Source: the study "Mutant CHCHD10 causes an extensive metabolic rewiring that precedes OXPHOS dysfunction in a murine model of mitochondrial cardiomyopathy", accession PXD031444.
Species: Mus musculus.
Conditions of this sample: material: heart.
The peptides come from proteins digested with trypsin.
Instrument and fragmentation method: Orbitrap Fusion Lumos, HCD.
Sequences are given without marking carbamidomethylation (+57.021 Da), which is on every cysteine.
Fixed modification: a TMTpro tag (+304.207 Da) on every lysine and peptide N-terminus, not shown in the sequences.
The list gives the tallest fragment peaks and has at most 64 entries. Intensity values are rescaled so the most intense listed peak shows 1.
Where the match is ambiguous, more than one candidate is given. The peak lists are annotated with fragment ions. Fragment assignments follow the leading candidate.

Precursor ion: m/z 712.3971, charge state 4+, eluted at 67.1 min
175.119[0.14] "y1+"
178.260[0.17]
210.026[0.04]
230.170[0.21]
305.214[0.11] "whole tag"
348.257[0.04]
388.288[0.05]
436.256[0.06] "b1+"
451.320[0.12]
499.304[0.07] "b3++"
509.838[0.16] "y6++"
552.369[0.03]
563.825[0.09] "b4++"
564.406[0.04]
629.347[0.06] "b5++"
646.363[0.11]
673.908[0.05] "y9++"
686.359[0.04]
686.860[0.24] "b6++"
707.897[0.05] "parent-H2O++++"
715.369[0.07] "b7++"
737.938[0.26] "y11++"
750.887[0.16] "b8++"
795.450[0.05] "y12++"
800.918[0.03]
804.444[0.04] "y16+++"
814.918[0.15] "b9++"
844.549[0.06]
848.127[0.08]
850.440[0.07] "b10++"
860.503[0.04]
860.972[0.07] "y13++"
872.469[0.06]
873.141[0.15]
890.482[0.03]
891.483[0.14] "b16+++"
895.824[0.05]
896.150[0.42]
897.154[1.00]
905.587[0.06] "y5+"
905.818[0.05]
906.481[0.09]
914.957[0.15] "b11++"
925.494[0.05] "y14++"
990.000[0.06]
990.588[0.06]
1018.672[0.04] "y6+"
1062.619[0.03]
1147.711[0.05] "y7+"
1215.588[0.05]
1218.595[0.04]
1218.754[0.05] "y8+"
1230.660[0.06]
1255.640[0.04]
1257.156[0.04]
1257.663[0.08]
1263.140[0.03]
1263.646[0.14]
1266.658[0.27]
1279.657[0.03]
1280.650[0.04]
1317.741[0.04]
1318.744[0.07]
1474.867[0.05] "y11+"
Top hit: MKEEMDGAQAELNALKR
Estimated confidence: almost certain, 99%
Modifications: only the fixed ones; Formula: C103[13C]21H211N27[15N]6O37S2; Precursor error: -0.7 ppm; Matched intensity: 38%; Bonds covered: 12 of 16; From protein: Tumor susceptibility gene 101 protein (Tsg101, Q61187)